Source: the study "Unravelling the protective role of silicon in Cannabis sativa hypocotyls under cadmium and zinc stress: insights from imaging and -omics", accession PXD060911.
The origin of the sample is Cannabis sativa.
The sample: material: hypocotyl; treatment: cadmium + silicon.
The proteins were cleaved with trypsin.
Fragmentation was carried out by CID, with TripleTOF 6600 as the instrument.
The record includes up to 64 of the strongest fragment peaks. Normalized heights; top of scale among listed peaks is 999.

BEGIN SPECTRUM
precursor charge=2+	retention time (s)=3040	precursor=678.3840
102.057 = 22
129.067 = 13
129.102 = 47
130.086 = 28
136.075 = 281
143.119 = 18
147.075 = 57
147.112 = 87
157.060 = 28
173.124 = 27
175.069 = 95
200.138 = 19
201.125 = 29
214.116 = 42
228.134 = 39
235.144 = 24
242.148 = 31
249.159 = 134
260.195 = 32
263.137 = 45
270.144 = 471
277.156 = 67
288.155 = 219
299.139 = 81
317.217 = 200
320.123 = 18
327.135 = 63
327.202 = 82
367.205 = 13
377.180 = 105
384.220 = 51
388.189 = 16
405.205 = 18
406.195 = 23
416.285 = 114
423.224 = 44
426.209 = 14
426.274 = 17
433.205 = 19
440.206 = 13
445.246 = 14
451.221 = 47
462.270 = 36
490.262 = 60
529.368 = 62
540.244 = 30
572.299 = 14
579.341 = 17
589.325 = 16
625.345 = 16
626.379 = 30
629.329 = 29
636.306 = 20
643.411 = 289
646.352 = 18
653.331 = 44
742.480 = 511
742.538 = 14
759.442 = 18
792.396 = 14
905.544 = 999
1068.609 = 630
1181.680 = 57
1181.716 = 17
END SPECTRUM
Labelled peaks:
129.102 → y1-H2O
130.086 → y1-NH3
136.075 → immonium Y
147.075 → a2
147.112 → y1
157.060 → b2-H2O
175.069 → b2
200.138 → int. NL-CO
214.116 → int. VN
228.134 → int. NL
235.144 → int. YV-CO
260.195 → y2
263.137 → int. YV
270.144 → b3-H2O
288.155 → b3
299.139 → int. YY-CO
317.217 → y3
327.135 → int. YY
327.202 → int. VNL
377.180 → int. YVN
384.220 → int. NLVG
416.285 → y4
423.224 → a4
433.205 → b4-H2O
451.221 → b4
490.262 → int. YVNL
529.368 → y5
540.244 → int. YYVN
626.379 → y6-NH3
643.411 → y6
742.480 → y7
905.544 → y8
1068.609 → y9
1181.680 → y10
Potential peptides:
* SSLYYVNLVGIK (very strong)
Mods: none
Chemical formula: C64H102N14O18
Theoretical neutral mass: 1354.7497 Da
Matched intensity: 87%
Residues the ladder does not order: none